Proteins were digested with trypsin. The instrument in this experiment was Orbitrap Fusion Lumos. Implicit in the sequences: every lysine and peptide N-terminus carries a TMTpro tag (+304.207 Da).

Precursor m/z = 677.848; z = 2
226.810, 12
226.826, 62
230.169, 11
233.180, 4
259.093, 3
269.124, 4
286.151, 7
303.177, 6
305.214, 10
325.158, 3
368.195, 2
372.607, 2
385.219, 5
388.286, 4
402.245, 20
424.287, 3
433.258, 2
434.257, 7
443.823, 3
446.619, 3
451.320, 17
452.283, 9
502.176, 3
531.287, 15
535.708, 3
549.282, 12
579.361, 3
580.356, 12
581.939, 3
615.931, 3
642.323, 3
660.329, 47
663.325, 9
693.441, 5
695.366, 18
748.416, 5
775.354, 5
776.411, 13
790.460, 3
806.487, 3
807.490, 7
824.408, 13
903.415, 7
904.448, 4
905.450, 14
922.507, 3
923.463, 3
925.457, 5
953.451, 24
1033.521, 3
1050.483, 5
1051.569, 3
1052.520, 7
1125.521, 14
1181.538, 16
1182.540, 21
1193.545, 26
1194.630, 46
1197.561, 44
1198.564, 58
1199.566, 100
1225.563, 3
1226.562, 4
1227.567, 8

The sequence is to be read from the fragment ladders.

For the precursor at m/z 677.848 in charge state 2+, the neutral mass is 1353.681 Da.

y-ion ladder, read starting at the C-terminus, from H2O plus a proton (19.018):
y2 303.177: +284.159 = possibly Q + R
y3 402.245: +99.068 = V
y4 531.287: +129.042 = E
y5 660.329: +129.042 = E
y6 775.354: +115.025 = D
y7 903.415: +128.061 = Q
Subtracting the last y ion from MH+: 451.27 = F with the terminal +304.21

Beginning at a proton (1.007), read the b ions from the N-terminus:
b1 452.283: +451.276 = F with the terminal +304.21
b3 695.366: +243.083 = possibly D + Q, or E + N, or G + W
b4 824.408: +129.042 = E
b5 953.451: +129.043 = E
b6 1052.520: +99.069 = V
MH+ minus water minus the last b ion: 284.16 = possibly Q + R

What the steps support is FQDEEV[284.159]; they leave the rest open.

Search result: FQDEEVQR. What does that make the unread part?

Gap 284.159 -> QR (284.160)
Total: 1353.685 Da calculated, 1353.681 Da from the precursor.

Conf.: almost certain, 99%
Ion assignments: 286.15 -> y2-NH3, 303.18 -> y2, 305.21 -> whole tag, 385.22 -> y3-NH3, 402.25 -> y3, 424.29 -> a1, 452.28 -> b1, 502.18 -> internal QDEE, 531.29 -> y4, 642.32 -> y5-H2O, 660.33 -> y5, 695.37 -> b3, 775.35 -> y6, 824.41 -> b4, 903.42 -> y7, 925.46 -> a5, 953.45 -> b5, 1052.52 -> b6